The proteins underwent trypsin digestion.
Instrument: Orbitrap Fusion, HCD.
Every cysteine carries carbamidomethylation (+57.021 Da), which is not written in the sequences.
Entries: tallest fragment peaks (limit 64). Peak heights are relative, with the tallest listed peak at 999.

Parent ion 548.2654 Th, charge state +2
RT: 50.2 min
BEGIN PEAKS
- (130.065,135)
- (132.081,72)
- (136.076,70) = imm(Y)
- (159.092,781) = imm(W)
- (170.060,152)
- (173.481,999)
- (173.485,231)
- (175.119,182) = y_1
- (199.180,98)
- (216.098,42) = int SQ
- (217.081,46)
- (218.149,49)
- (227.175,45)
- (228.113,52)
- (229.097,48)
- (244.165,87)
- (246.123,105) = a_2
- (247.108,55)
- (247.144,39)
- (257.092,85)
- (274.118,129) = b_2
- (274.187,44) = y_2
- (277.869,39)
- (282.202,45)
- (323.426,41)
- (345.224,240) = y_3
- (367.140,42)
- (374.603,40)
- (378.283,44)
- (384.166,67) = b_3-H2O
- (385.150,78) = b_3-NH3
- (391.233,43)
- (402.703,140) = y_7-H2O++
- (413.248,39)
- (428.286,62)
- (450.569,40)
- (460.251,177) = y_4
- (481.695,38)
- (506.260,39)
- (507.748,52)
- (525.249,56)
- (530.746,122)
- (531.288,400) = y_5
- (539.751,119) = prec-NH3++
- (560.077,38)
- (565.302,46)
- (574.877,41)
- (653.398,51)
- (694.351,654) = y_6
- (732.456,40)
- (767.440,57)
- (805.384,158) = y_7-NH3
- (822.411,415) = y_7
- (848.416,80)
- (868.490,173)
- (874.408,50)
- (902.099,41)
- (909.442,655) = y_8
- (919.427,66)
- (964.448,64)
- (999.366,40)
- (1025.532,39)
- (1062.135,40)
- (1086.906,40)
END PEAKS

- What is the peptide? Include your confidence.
  WSQYADAVR
Reliability: 99%
Competing matches: none

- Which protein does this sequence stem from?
  Uncharacterized protein (CHLRE_03g199759v5, A8JBN8), residues 299 to 307.

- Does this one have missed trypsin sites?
  It has none.